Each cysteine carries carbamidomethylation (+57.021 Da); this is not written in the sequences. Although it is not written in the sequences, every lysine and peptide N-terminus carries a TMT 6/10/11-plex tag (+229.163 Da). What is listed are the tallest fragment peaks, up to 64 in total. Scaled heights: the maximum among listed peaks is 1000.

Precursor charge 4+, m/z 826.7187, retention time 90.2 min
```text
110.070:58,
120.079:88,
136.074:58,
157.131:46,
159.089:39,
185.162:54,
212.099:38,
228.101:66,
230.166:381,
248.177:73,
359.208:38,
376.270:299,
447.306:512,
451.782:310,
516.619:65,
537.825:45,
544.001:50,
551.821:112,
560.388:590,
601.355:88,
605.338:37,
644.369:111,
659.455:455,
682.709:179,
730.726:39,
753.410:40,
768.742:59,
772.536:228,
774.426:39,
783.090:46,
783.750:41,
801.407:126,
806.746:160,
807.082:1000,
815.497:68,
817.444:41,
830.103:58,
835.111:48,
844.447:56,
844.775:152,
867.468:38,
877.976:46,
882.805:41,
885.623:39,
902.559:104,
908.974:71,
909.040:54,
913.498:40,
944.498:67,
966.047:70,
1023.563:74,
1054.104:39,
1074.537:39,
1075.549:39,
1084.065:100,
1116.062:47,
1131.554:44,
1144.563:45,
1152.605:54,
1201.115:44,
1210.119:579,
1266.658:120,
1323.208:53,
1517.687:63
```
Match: SKLDAEVAKWDDSGNDIIVLAK
Est. probability: 99%
Not ruled out: none found
Modified residues: only the fixed ones
Elemental formula: C137[13C]16H251N31[15N]4O44
Monoisotopic mass: 3302.8897 Da
Precursor mass error: -13.3 ppm
Share of listed intensity explained: 74%
Backbone bonds with an ion: 14 of 21
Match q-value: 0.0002
Taxon: Mus musculus
Neutral mass: 3302.846 Da
Residues whose order the peaks leave open: S1-D4, A5-E6, A8-K9, W10-D11, S13-G14
Labelled peaks: imm W = 159.089, whole tag = 230.166, y1 = 376.270, y2 = 447.306, b4 2+ = 451.782, b9 3+ = 544.001, b6 2+ = 551.821, y3 = 560.388, b7 2+ = 601.355, b11 3+ = 644.369, y4 = 659.455, b12 3+ = 682.709, b14 3+ = 730.726, b15 3+ = 768.742, y5 = 772.536, b16 3+ = 807.082, b9 2+ = 815.497, b17 3+ = 844.775, y6 = 885.623, b4 = 902.559, b11 2+ = 966.047, b12 2+ = 1023.563, b15 2+ = 1152.605, b16-H2O 2+ = 1201.115, b16 2+ = 1210.119, b17 2+ = 1266.658, b18 2+ = 1323.208

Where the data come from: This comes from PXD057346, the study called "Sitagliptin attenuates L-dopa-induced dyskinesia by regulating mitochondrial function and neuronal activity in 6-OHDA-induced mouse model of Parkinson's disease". The sample under study is from Mus musculus. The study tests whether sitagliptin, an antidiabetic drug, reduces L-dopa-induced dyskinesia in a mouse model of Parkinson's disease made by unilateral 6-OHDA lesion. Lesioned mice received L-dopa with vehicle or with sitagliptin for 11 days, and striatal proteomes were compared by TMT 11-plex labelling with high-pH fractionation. The sample: run type: fraction series; material: striatum; mixed conditions: vehicle + L-dopa and sitagliptin + L-dopa; fraction: fraction 05. The proteins were cleaved with trypsin. Spectra were recorded on Orbitrap Exploris 240 using HCD fragmentation.